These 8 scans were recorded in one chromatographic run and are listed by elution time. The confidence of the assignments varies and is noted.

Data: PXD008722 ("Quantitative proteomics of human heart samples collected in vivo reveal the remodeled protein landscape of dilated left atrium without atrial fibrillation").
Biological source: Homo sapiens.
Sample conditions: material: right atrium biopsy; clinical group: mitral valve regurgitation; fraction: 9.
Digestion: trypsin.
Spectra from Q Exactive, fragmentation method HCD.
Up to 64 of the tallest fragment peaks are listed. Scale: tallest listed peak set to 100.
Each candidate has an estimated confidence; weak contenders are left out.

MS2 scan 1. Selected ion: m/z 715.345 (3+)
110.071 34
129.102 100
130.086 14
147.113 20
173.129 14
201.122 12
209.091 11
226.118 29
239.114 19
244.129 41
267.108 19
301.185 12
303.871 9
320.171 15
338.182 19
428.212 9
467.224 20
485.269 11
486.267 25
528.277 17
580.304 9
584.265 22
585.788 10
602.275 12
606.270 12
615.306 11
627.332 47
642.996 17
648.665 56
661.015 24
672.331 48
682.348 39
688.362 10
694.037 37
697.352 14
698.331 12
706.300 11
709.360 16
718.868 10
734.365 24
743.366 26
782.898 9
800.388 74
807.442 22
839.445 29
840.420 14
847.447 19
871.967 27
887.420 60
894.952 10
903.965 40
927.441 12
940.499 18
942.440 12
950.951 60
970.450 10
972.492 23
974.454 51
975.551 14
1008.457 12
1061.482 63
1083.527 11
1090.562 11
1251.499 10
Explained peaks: 147.11 is y1 +K | 301.19 is y3 +GP | 486.27 is y5 +GQ | 615.31 is y6 +E | 672.33 is y7 +G | 743.37 is y8 +A | 800.39 is y9 +G | 887.42 is y10 +S | 974.45 is y11 +S | 1061.48 is y12 +S | 1008.46 is y22^2 | 244.13 is b2 +KD | 428.21 is b4 +PS | 970.45 is b10 | 1083.53 is b11 +L | 585.79 is b12^2 +S | 129.10 is y1-H2O | 130.09 is y1-NH3 | 226.12 is b2-H2O
Best match: KDPSKN[Deamidated]QGGGLSSSGAGEGQGPK [about even]; or KDPSKNQ[Deamidated]GGGLSSSGAGEGQGPK [less likely]

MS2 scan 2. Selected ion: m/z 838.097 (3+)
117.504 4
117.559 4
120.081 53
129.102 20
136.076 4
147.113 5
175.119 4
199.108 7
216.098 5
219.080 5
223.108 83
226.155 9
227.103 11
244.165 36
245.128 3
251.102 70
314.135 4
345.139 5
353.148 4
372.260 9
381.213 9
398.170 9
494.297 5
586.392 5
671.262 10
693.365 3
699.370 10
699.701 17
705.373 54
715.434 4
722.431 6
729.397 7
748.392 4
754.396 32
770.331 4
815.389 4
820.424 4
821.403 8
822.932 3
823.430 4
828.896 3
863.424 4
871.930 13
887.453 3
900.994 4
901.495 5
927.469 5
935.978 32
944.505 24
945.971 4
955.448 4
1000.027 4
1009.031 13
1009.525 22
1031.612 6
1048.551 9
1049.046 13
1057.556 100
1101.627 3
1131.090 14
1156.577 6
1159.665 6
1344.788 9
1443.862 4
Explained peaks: 147.11 is y1 +K | 244.17 is y2 +P | 372.26 is y3 +K | 586.39 is y5 +TL | 715.43 is y6 +E | 1031.61 is y9 +STK | 1159.67 is y10 +Q | 1344.79 is y12 +GK | 1443.86 is y13 +V | 722.43 is y13^2 | 900.99 is y16^2 +QND | 944.51 is y17^2 +S | 1009.03 is y18^2 +E | 1057.56 is y19^2 +P | 705.37 is y19^3 | 1131.09 is y20^2 +F | 754.40 is y20^3 | 251.10 is b2 +SY | 398.17 is b3 +F | 129.10 is y1-H2O | 226.16 is y2-H2O | 1000.03 is y18-H2O^2 | 1048.55 is y19-H2O^2 | 1049.05 is y19-NH3^2 | 223.11 is a2 | 199.11 is int. PE-CO | 216.10 is int. SQ | 227.10 is int. PE | 245.13 is int. FP | 314.14 is int. PES | 345.14 is int. ESQ | 671.26 is int. PESQND | 120.08 is immonium F | 136.08 is immonium Y | 901.50 is y16^2+i | 1009.53 is y18^2+i
Best match: SYFPESQNDVGKQSTKETLKPK selected as M+1 [almost certain]
Calculated monoisotopic mass: 2510.2653 Da | Intensity explained: 79%

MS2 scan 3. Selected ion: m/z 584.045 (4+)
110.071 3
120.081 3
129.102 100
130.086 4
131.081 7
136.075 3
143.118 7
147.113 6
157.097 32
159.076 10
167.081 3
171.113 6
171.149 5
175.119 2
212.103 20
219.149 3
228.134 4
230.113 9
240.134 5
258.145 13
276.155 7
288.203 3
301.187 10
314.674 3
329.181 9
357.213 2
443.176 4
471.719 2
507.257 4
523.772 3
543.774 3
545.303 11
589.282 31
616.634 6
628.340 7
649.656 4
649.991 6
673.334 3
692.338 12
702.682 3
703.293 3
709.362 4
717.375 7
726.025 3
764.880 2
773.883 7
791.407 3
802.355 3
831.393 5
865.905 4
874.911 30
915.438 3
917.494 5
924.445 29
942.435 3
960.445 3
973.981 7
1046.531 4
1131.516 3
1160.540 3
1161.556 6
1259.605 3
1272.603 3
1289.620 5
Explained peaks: 147.11 is y1 +K | 276.16 is y2 +E | 589.28 is y5 +PSE | 717.38 is y6 +K | 917.49 is y8 +SL | 1046.53 is y9 +E | 523.77 is y9^2 | 1161.56 is y10 +D | 1289.62 is y11 +Q | 709.36 is y12^2 +K | 773.88 is y13^2 +E | 831.39 is y14^2 +D | 874.91 is y15^2 +S | 924.45 is y16^2 +V | 616.63 is y16^3 | 973.98 is y17^2 +V | 649.66 is y17^3 | 673.33 is y18^3 +A | 726.03 is y20^3 +AS | 157.10 is b2 +GV | 228.13 is b3 +A | 915.44 is b10 | 130.09 is y1-NH3 | 258.15 is y2-H2O | 1272.60 is y11-NH3 | 764.88 is y13-H2O^2 | 865.91 is y15-H2O^2 | 129.10 is a2 | 131.08 is int. AS-CO | 143.12 is int. VA-CO | 159.08 is int. AS | 171.11 is int. VA | 212.10 is int. ASA-H2O | 230.11 is int. ASA | 329.18 is int. VASA | 357.21 is int. SAVV | 443.18 is int. PSEE | 649.99 is y17^3+i
Best match: GVASAVVSDEKQDESLKPSEEK selected as M+1 [almost certain]
Calculated monoisotopic mass: 2331.1442 Da | Intensity explained: 80%

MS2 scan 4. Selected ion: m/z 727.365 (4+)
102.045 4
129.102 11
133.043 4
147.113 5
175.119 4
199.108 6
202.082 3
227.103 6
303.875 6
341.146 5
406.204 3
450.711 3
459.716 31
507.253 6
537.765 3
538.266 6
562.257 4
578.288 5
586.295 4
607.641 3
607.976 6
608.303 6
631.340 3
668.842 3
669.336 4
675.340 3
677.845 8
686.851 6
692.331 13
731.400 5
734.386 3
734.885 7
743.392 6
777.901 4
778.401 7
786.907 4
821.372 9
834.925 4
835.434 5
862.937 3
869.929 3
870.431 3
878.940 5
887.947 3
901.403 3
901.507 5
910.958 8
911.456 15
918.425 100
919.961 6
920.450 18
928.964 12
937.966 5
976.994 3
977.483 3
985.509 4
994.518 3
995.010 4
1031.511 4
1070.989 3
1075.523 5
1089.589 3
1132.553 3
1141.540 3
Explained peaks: 175.12 is y1 +R | 406.20 is y4 +SSG | 507.25 is y5 +T | 578.29 is y6 +A | 692.33 is y7 +N | 821.37 is y8 +E | 918.43 is y9 +P | 459.72 is y9^2 | 1031.51 is y10 +I | 1132.55 is y11 +T | 731.40 is b6 | 901.51 is b8 +IG | 686.85 is b13^2 | 743.39 is b14^2 +I | 786.91 is b15^2 +S | 937.97 is b18^2 +NST | 994.52 is b19^2 +I | 901.40 is y9-NH3 | 450.71 is y9-H2O^2 | 677.85 is b13-H2O^2 | 734.39 is b14-H2O^2 | 734.89 is b14-NH3^2 | 777.90 is b15-H2O^2 | 778.40 is b15-NH3^2 | 834.93 is b16-H2O^2 | 878.94 is b17-NH3^2 | 928.96 is b18-H2O^2 | 985.51 is b19-H2O^2 | 199.11 is int. PE-CO | 202.08 is int. SN | 227.10 is int. PE | 341.15 is int. PEN | 835.43 is b16-H2O^2+i | 995.01 is b19^2+i
Best match: QKTHVHIGEGPSTISNSTIPENATSSGR selected as M+1 [highly likely]
Calculated monoisotopic mass: 2904.4326 Da | Intensity explained: 66%

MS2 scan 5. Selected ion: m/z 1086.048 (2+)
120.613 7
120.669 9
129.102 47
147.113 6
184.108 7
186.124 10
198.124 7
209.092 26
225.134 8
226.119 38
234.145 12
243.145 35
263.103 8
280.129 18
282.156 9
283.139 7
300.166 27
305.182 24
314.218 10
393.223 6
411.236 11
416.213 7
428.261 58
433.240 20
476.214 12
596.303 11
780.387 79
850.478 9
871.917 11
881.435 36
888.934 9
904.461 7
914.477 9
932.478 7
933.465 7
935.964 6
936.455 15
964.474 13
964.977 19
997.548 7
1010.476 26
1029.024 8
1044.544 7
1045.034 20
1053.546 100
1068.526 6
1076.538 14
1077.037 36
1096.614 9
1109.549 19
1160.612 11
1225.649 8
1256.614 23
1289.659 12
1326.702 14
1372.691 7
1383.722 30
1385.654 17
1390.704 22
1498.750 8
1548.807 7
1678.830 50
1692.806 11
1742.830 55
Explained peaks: 147.11 is y1 +K | 234.15 is y2 +S | 305.18 is y3 +A | 433.24 is y4 +Q | 596.30 is y5 +Y | 780.39 is y7 +PS | 881.44 is y8 +T | 1010.48 is y9 +E | 1109.55 is y10 +V | 1256.61 is y11 +F | 1385.65 is y12 +E | 1498.75 is y13 +L | 1742.83 is y15 +PM[Oxidation] | 871.92 is y15^2 | 935.96 is y16^2 +K | 964.47 is y17^2 +G | 243.15 is b2 +NK | 300.17 is b3 +G | 428.26 is b4 +K | 914.48 is b8 | 1160.61 is b10 +FV | 1289.66 is b11 +E | 1390.70 is b12 +T | 933.47 is b16^2 | 129.10 is y1-H2O | 416.21 is y4-NH3 | 1678.83 is y15-CH4SO | 932.48 is y17-CH4SO^2 | 225.13 is b2-H2O | 226.12 is b2-NH3 | 282.16 is b3-H2O | 283.14 is b3-NH3 | 411.24 is b4-NH3 | 850.48 is b8-CH4SO | 997.55 is b9-CH4SO | 1096.61 is b10-CH4SO | 1225.65 is b11-CH4SO | 1326.70 is b12-CH4SO | 1372.69 is b12-H2O | 1053.55 is prec-CH4SO^2 | 1076.54 is prec-H2O^2 | 1077.04 is prec-NH3^2 | 186.12 is int. KG | 314.22 is int. KGK | 476.21 is int. PSYQ | 964.98 is y17^2+i
Best match: NKGKPM[Oxidation]LEFVETPSYQASK selected as M+1 [highly likely]; or NKGKP[Oxidation]MLEFVETPSYQASK selected as M+1 [less likely]
Calculated monoisotopic mass: 2169.0776 Da | Intensity explained: 82%

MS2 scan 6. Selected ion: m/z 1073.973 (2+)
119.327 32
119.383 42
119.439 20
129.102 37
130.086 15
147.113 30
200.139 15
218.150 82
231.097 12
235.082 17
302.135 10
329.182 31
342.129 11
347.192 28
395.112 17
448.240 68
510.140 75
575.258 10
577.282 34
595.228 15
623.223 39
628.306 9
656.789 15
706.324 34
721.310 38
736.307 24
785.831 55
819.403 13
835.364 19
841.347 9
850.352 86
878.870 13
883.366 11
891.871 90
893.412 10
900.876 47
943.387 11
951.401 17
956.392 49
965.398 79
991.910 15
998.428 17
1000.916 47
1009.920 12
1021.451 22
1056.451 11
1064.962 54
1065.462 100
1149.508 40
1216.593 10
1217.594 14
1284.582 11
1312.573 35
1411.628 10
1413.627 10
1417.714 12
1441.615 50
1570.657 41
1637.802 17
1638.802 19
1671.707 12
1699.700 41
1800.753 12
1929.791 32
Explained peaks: 147.11 is y1 +K | 218.15 is y2 +A | 347.19 is y3 +E | 448.24 is y4 +T | 577.28 is y5 +E | 706.32 is y6 +E | 835.36 is y7 +E | 998.43 is y8 +Y | 1411.63 is y11 +REQ | 1637.80 is y13 +LL | 819.40 is y13^2 | 235.08 is b2 +HD[Dehydrated] | 395.11 is b3 +C[Carbamidomethyl] | 510.14 is b4 +D | 623.22 is b5 +L | 736.31 is b6 +L | 1021.45 is b8 +RE | 1149.51 is b9 +Q | 575.26 is b9^2 | 1312.57 is b10 +Y | 656.79 is b10^2 | 1441.62 is b11 +E | 721.31 is b11^2 | 1570.66 is b12 +E | 785.83 is b12^2 | 1699.70 is b13 +E | 850.35 is b13^2 | 1800.75 is b14 +T | 900.88 is b14^2 | 1929.79 is b15 +E | 965.40 is b15^2 | 1000.92 is b16^2 +A | 129.10 is y1-H2O | 130.09 is y1-NH3 | 200.14 is y2-H2O | 329.18 is y3-H2O | 841.35 is b13-H2O^2 | 891.87 is b14-H2O^2 | 956.39 is b15-H2O^2 | 991.91 is b16-H2O^2 | 595.23 is a5 | 1284.58 is a10 | 1413.63 is a11 | 1671.71 is a13 | 1064.96 is prec-H2O^2 | 1065.46 is prec-NH3^2 | 231.10 is int. ET | 302.14 is int. TEA | 1638.80 is y13+i
Best match: HD[Dehydrated]C[Carbamidomethyl]DLLREQYEEETEAK [highly likely]; or HDC[Carbamidomethyl]D[Dehydrated]LLREQYEEETEAK [less likely]
Calculated monoisotopic mass: 2145.9273 Da | Intensity explained: 88%

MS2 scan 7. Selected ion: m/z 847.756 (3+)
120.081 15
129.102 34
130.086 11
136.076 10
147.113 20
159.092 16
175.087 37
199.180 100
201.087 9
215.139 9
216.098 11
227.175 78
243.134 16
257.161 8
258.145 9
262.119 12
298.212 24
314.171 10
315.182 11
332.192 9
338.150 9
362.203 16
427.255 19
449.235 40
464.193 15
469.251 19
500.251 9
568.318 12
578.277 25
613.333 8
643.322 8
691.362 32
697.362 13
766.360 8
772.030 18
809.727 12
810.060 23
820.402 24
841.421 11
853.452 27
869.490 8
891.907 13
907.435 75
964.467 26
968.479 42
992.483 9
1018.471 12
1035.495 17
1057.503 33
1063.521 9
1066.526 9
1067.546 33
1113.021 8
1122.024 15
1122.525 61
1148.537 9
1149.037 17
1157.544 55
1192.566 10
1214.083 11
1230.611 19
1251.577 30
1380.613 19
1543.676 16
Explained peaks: 147.11 is y1 +K | 362.20 is y3 +SQ | 449.24 is y4 +S | 578.28 is y5 +E | 691.36 is y6 +L | 820.40 is y7 +E | 907.44 is y8 +S | 1035.50 is y9 +Q | 1122.53 is y10 +S | 1251.58 is y11 +E | 1380.61 is y12 +E | 1543.68 is y13 +Y | 964.47 is y16^2 +KQK | 1057.50 is y17^2 +W | 1122.02 is y18^2 +E | 1157.54 is y19^2 +A | 772.03 is y19^3 | 1214.08 is y20^2 +L | 809.73 is y20^3 | 227.18 is b2 +IL | 298.21 is b3 +A | 427.26 is b4 +E | 613.33 is b5 +W | 869.49 is b7 +KQ | 129.10 is y1-H2O | 130.09 is y1-NH3 | 257.16 is y2-H2O | 258.15 is y2-NH3 | 1018.47 is y9-NH3 | 891.91 is y15-NH3^2 | 1113.02 is y18-H2O^2 | 1148.54 is y19-H2O^2 | 1149.04 is y19-NH3^2 | 199.18 is a2 | 841.42 is prec-H2O^3 | 201.09 is int. AE | 215.14 is int. EL-CO | 216.10 is int. SQ | 243.13 is int. EL | 314.17 is int. LAE | 315.18 is int. WK | 500.25 is int. LAEW | 136.08 is immonium Y | 159.09 is immonium W | 810.06 is y20^3+i
Best match: ILAEWKQKYEESQSELESSQK selected as M+1 [almost certain]
Calculated monoisotopic mass: 2539.2442 Da | Intensity explained: 77%

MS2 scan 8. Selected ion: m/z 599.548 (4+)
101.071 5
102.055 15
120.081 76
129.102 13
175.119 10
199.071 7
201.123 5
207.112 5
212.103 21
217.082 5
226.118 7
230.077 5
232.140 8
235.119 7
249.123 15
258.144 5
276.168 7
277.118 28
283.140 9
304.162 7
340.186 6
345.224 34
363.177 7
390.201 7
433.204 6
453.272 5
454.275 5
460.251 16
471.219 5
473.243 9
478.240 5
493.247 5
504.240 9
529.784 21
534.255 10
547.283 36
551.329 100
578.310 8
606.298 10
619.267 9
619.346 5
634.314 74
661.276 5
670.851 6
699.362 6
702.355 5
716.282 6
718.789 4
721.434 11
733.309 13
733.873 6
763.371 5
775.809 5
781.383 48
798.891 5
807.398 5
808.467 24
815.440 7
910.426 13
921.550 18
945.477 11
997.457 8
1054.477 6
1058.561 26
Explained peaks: 175.12 is y1 +R | 232.14 is y2 +G | 345.22 is y3 +L | 460.25 is y4 +D | 547.28 is y5 +S | 634.31 is y6 +S | 781.38 is y7 +F | 910.43 is y8 +E | 997.46 is y9 +S | 1054.48 is y10 +G | 478.24 is b4 | 606.30 is b5 +Q | 235.12 is b6^3 +P | 945.48 is b8 +LE | 473.24 is b8^2 | 1058.56 is b9 +L | 529.78 is b9^2 | 578.31 is b10^2 +P | 670.85 is b12^2 +NA | 699.36 is b13^2 +G | 807.40 is b15^2 +SE | 763.37 is y7-H2O | 226.12 is b2-H2O | 733.87 is b14-H2O^2 | 798.89 is b15-NH3^2 | 199.07 is int. SE-H2O | 212.10 is int. PN | 217.08 is int. SE | 249.12 is int. EF-CO | 277.12 is int. EF | 283.14 is int. PNA | 340.19 is int. PLE | 363.18 is int. PHQ | 453.27 is int. PLEL | 702.36 is int. PHQPLE | 101.07 is immonium Q | 102.06 is immonium E | 120.08 is immonium F
Best match: DKPHQPLELPNAGSEFSSDLGR selected as M+1 [almost certain]
Calculated monoisotopic mass: 2393.1612 Da | Intensity explained: 67%